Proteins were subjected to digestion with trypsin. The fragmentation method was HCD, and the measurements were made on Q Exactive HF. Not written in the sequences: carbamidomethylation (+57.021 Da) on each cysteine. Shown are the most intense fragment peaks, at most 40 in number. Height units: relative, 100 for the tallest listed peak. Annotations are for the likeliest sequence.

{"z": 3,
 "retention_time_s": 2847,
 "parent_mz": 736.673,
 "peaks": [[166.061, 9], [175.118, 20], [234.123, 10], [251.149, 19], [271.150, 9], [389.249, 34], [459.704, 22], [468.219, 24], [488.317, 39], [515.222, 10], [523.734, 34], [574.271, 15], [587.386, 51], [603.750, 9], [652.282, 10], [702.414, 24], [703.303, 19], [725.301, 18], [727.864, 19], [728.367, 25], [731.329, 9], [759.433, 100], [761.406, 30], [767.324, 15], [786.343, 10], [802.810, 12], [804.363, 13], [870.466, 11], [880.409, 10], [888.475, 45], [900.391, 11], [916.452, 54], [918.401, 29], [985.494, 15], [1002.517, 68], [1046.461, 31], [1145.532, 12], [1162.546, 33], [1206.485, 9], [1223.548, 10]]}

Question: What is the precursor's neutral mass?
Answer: M = (m/z − 1.00728) × 3 = 2206.997 Da.

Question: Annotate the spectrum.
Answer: y1 = 175.118 | y3 = 389.249 | y4 = 488.317 | y5 = 587.386 | y6 = 702.414 | y7 = 759.433 | y8 = 888.475 | y9 = 1002.517 | y10 = 1162.546 | b2 = 251.149 | b5 = 574.271 | b7 = 804.363 | b8 = 918.401 | b8 2+ = 459.704 | b9 = 1046.461 | b9 2+ = 523.734 | b10 = 1206.485 | b10 2+ = 603.750 | y8-H2O = 870.466 | y9-NH3 = 985.494 | y10-NH3 = 1145.532 | b7-H2O = 786.343 | b8-H2O = 900.391 | b9-NH3 2+ = 515.222

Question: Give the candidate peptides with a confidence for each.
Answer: IHAHDETNQCNEGDVVTIR
Confidence in the match: 0.99

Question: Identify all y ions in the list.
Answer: y1, y3, y4, y5, y6, y7, y8, y9 and y10.

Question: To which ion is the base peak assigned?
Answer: At m/z 759.433 the ion is y7, which denotes the last 7 residues (GDVVTIR), charge 1+.

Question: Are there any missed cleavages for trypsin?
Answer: Zero missed sites.

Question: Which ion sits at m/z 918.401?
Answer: Ion: b8. m/z: 918.401. Corresponds to the first 8 residues (IHAHDETN), charge 1+.